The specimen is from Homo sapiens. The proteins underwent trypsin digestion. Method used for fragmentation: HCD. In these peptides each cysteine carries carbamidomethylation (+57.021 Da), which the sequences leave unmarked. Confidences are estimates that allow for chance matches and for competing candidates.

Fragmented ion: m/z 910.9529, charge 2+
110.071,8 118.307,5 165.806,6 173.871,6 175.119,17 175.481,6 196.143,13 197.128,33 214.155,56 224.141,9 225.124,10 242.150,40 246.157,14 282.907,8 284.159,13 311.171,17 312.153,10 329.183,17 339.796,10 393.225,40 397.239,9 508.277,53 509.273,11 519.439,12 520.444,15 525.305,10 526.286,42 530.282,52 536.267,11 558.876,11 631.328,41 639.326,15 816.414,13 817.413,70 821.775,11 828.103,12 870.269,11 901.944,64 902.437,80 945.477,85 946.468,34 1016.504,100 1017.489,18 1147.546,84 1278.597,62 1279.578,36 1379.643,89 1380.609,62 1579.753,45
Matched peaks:
mz,ion
175.119,y1 +R
246.157,y2 +A
393.225,y3 +F
530.282,y4 +H
631.328,y5 +T
817.413,y6 +W
945.477,y7 +Q
1016.504,y8 +A
1147.546,y9 +M
1278.597,y10 +M
1379.643,y11 +T
1579.753,y13 +SL
242.150,b2 +QL
329.183,b3 +S
224.141,b2-H2O
225.124,b2-NH3
311.171,b3-H2O
312.153,b3-NH3
525.305,b5-H2O
526.286,b5-NH3
214.155,a2
901.944,precursor-H2O(2+)
902.437,precursor-NH3(2+)
110.071,imm. H
Peptide call: QLSLTMMAQWTHFAR, confident, 99%
Modified residues: none | Calculated mass: 1819.8862 Da | Error: +2.8 ppm | Protein match: Carboxylesterase 3 (CES3, Q6UWW8) | Species: Homo sapiens | Order not shown by the fragments: Q1-L2